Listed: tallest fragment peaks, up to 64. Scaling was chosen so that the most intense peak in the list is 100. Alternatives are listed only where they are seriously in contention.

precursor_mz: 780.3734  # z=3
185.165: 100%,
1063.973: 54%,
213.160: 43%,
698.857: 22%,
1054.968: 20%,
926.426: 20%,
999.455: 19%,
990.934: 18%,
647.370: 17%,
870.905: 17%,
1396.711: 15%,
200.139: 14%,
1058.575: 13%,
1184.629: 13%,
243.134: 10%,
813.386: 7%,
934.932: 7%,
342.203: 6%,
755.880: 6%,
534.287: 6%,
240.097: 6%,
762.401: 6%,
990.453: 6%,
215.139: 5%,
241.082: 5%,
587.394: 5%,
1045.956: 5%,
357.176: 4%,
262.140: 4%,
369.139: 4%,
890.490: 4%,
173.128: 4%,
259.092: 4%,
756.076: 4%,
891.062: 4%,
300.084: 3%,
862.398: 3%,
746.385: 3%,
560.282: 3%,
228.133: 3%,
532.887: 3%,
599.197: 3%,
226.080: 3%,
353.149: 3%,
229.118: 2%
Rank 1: VIEEQDDNPDFFKDLGSKDK - 0.99
Monoisotopic mass: 2338.0965 Da | Matched intensity: 84% | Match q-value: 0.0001 | Protein: HP domain-containing protein (TRIADDRAFT_54421, B3RRZ6) | Location: 231-250 | Precursor neutral mass: 2338.098 Da
Fragment assignments: 185.165: a2; 213.160: b2; 215.139: int IE-CO; 229.118: int DL; 241.082: int EE-H2O; 243.134: int IE; 259.092: int EE; 262.140: y2; 342.203: b3; 534.287: y5; 647.370: y6; 698.857: y12^2; 755.880: y13^2; 762.401: y7; 813.386: y14^2; 862.398: y15-NH3^2; 870.905: y15^2; 890.490: y8; 926.426: y16-NH3^2; 934.932: y16^2; 990.453: y17-H2O^2; 990.934: y17-NH3^2; 999.455: y17^2; 1054.968: y18-H2O^2; 1063.973: y18^2; 1184.629: y10; 1396.711: y12

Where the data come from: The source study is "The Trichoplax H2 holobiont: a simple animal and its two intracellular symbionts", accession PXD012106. The sample analysed here came from Trichoplax sp. H2. Cleaved with trypsin. The instrument was Q Exactive, and the fragmentation method was HCD.